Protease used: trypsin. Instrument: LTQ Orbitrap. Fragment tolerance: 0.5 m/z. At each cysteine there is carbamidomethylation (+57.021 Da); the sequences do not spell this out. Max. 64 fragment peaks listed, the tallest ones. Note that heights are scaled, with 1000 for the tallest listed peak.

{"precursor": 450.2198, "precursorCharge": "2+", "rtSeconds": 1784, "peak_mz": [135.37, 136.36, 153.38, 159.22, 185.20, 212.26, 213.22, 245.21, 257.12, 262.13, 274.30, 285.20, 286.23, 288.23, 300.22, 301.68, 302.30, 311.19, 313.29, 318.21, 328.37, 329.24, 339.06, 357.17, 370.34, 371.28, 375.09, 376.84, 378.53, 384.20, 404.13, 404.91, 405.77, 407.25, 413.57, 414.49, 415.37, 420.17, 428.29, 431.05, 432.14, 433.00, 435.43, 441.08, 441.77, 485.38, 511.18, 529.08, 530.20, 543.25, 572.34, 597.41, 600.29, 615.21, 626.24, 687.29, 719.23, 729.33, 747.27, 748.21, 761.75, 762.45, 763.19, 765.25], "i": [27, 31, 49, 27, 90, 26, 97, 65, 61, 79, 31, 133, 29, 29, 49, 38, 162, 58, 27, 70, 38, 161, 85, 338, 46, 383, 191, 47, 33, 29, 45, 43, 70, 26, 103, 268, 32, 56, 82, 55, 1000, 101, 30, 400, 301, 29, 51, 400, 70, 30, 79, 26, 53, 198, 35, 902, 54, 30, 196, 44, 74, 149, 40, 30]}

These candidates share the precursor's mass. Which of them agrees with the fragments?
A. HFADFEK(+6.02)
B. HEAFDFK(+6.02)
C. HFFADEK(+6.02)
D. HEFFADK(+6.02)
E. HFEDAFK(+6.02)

HFEDAFK(+6.02), choice E.

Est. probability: 99%
Peak assignments: 257.12: a2, 285.20: b2, 300.22: y2, 371.28: y3, 414.49: b3, 415.37: b3 M+1, 441.08: p-H2O++, 511.18: b4-H2O, 529.08: b4, 530.20: b4 M+1, 597.41: y5-H2O, 600.29: b5, 615.21: y5, 729.33: b6-H2O, 747.27: b6, 748.21: b6 M+1, 762.45: y6